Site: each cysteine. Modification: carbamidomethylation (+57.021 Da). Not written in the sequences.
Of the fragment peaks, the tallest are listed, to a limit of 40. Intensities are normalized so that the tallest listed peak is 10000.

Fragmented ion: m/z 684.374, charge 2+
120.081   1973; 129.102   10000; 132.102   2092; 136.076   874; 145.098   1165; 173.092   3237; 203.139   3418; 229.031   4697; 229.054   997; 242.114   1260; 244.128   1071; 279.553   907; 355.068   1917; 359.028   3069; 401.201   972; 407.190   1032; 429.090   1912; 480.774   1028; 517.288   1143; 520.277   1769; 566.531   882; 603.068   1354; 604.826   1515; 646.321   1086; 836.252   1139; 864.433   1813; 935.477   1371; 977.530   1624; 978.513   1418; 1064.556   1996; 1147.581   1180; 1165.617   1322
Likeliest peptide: KDYLKTDISTAL
Confidence: confident
Matched intensity: 30%
Cleavages seen: 8 of 11
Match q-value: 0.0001
Taxon: Homo sapiens
Neutral mass: 1366.733 Da
Order taken from the database: K1-D2, K5-D7
What each peak is:
  132.102 y1
  136.076 immonium Y
  203.139 y2
  244.128 b2
  407.190 b3
  520.277 b4
  864.433 b7
  977.530 b8
  1064.556 b9
  1147.581 b10-H2O
  1165.617 b10

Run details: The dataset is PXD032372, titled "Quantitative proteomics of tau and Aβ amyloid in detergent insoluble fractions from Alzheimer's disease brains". The sample was prepared from Homo sapiens. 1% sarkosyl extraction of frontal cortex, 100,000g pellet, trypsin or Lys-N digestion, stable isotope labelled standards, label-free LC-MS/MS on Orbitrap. Recorded for this sample: material: frontal cortex; clinical group: Alzheimer's disease. The enzyme used for digestion was Lys-N. Fragment spectra were generated by HCD and measured on Orbitrap Eclipse.